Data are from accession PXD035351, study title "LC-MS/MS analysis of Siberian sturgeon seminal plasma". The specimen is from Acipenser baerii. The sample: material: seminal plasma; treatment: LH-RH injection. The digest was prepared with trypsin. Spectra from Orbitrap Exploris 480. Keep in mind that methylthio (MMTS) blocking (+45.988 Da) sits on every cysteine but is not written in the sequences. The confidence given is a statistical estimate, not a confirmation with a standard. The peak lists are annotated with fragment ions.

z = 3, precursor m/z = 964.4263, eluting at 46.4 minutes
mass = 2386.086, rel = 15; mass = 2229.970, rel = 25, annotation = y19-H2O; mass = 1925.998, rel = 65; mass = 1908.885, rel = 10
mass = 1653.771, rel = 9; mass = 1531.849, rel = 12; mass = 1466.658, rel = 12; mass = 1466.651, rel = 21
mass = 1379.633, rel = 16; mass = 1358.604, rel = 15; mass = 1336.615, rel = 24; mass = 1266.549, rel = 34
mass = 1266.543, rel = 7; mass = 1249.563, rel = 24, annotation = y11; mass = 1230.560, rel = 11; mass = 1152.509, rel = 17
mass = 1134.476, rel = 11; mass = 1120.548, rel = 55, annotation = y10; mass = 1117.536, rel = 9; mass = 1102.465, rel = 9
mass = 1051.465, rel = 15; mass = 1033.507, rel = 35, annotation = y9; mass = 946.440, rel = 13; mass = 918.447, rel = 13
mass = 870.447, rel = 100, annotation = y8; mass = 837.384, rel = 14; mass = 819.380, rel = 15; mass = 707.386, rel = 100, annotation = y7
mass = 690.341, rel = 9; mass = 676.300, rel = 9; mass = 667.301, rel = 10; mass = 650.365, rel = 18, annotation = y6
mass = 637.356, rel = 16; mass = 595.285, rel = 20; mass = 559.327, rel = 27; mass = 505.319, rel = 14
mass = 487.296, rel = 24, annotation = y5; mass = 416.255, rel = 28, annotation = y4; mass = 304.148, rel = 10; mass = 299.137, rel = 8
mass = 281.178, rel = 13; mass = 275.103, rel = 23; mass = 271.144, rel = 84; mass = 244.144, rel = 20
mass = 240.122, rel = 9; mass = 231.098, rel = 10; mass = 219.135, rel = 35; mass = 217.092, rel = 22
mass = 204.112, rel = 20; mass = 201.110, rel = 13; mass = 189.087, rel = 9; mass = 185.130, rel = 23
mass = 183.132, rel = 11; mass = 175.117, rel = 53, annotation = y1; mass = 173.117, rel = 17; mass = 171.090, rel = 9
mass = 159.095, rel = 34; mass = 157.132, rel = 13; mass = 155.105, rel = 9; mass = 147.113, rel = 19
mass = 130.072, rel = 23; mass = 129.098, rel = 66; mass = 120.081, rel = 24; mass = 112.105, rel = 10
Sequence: VSIGGDDSKCLENDYESYYGYAGALR (confidence 0.90)
Calculated mass: 2890.2426 Da
Explained intensity: 32%
Cleavages seen: 9 of 25
From protein: Serotransferrin-2 (tf2, A0AAD8DEM1)
Location: 515-540
Measured neutral mass: 2890.257 Da
Stretches of unproven order: V1-Y15, G23-L25